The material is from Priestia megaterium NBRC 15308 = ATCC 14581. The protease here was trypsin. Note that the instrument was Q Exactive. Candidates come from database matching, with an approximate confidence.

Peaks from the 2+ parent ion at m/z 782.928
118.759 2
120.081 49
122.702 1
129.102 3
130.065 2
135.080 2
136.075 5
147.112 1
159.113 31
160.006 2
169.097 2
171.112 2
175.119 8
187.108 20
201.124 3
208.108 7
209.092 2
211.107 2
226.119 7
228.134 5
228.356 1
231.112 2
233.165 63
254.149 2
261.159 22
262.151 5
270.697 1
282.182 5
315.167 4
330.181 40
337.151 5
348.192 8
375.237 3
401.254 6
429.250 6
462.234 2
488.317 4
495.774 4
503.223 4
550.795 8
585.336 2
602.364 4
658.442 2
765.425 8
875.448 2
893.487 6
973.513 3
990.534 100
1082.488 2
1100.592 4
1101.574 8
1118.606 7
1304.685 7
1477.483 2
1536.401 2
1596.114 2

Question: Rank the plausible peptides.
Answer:
* FISVQPQYNLLSR - almost certain, 99%

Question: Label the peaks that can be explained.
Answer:
- 175.119: y1
- 262.151: y2
- 375.237: y3
- 488.317: y4
- 602.364: y5
- 765.425: y6
- 893.487: y7
- 990.534: y8
- 495.774: y8^2+
- 1118.606: y9
- 1304.685: y11
- 261.159: b2
- 348.192: b3
- 585.336: y5-NH3
- 973.513: y8-NH3
- 1100.592: y9-H2O
- 1101.574: y9-NH3
- 550.795: y9-H2O^2+
- 330.181: b3-H2O
- 429.250: b4-H2O
- 233.165: a2
- 159.113: internal-SV-CO
- 169.097: internal-SV-H2O
- 187.108: internal-SV
- 201.124: internal-IS
- 226.119: internal-QP
- 228.134: internal-VQ
- 315.167: internal-SVQ
- 503.223: internal-PQYN
- 120.081: immonium F
- 136.075: immonium Y

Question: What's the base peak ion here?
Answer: At m/z 990.534 the ion is y8, which denotes the last 8 residues (PQYNLLSR), charge 1+.

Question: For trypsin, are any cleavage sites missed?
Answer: No.

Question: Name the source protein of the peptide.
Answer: Aldo/keto reductase family protein (BG04_768, A0A0B6A9Z1), residues 181 to 193.

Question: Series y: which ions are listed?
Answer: y1, y2, y3, y4, y5, y6, y7, y8, y9 and y11.